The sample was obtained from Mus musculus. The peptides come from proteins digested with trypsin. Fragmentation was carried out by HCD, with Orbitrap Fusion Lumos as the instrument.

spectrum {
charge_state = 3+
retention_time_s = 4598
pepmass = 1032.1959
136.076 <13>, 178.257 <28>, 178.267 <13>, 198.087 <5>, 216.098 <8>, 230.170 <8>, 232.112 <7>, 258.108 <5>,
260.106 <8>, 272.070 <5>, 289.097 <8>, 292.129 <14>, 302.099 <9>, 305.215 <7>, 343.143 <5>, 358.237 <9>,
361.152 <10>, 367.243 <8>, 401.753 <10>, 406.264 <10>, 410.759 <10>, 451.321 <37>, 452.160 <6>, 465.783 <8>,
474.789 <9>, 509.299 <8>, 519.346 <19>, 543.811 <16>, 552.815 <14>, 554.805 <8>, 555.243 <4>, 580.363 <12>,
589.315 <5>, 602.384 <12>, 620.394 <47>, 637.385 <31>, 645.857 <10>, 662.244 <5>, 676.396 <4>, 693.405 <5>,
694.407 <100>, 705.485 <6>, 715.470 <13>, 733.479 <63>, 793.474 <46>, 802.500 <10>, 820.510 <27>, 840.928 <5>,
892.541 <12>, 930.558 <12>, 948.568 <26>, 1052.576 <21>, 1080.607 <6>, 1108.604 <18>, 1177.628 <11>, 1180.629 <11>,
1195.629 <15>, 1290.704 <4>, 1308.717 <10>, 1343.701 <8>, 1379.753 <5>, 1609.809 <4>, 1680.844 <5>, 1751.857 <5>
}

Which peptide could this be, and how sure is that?
(+304.21)-TLTISQC(+57.02)SLADDAAYQC(+57.02)VVGGEK(+304.21) (0.99)

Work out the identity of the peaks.
* 451.321 = y1 +K(+304.21)
* 580.363 = y2 +E
* 637.385 = y3 +G
* 694.407 = y4 +G
* 793.474 = y5 +V
* 892.541 = y6 +V
* 1052.576 = y7 +C(+57.02)
* 1180.629 = y8 +Q
* 1343.701 = y9 +Y
* 406.264 = b1 +(+304.21)-T
* 519.346 = b2 +L
* 620.394 = b3 +T
* 733.479 = b4 +I
* 820.510 = b5 +S
* 948.568 = b6 +Q
* 1108.604 = b7 +C(+57.02)
* 1195.629 = b8 +S
* 1308.717 = b9 +L
* 1379.753 = b10 +A
* 1609.809 = b12 +DD
* 1680.844 = b13 +A
* 676.396 = y4-H2O
* 602.384 = b3-H2O
* 715.470 = b4-H2O
* 802.500 = b5-H2O
* 930.558 = b6-H2O
* 1177.628 = b8-H2O
* 1290.704 = b9-H2O
* 705.485 = a4
* 1080.607 = a7
* 198.087 = internal SQ-H2O
* 216.098 = internal SQ
* 232.112 = internal C(+57.02)V-CO
* 258.108 = internal DAA
* 260.106 = internal C(+57.02)V
* 289.097 = internal QC(+57.02)
* 292.129 = internal YQ
* 302.099 = internal ADD
* 343.143 = internal C(+57.02)SL-H2O
* 361.152 = internal C(+57.02)SL
* 452.160 = internal YQC(+57.02)
* 136.076 = imm Y
* 305.215 = tag ion

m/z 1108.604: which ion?
m/z: 1108.604 | Ion: b7 | Description: the first 7 residues (TLTISQC), charge 1+